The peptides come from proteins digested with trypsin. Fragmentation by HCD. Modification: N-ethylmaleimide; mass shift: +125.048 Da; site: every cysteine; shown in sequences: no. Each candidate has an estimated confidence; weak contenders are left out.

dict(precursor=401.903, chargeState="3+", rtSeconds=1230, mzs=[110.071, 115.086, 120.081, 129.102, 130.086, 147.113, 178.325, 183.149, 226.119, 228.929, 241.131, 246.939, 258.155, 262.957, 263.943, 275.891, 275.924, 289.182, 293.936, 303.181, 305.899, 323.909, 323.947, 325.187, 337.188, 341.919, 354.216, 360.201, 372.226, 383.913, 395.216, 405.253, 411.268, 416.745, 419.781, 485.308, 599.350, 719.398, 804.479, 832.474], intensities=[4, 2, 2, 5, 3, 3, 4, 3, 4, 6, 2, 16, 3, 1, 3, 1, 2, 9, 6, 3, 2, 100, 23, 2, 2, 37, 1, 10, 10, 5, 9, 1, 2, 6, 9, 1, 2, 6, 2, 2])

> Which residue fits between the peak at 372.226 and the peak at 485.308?
For a gap of 113.082, the match is leucine or isoleucine (L/I), with residue mass 113.084.

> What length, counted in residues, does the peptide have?
10 residues.

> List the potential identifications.
1. TRHPLNIPQK 0.99

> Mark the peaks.
* 110.071 = imm. H
* 129.102 = y1-H2O
* 130.086 = y1-NH3
* 147.113 = y1
* 241.131 = b2-NH3
* 258.155 = b2
* 303.181 = b5(2+)
* 325.187 = int PLN
* 354.216 = y3-H2O
* 360.201 = b6(2+)
* 372.226 = y3
* 395.216 = b3
* 405.253 = y7(2+)
* 416.745 = b7(2+)
* 485.308 = y4
* 599.350 = y5
* 719.398 = b6
* 832.474 = b7

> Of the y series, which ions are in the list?
y1, y3, y4, y5 and y7.

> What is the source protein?
Uncharacterized protein (FGENESH: predicted gene_12.47, A0A0K3CS67, Rhodotorula toruloides), residues 210 to 219 (not unique: other genes encoding it, 3).

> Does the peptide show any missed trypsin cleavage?
Missed after R2; count 1.

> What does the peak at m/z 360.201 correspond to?
The signal at m/z 360.201 is annotated b6(2+): the first 6 residues (TRHPLN), charge 2+.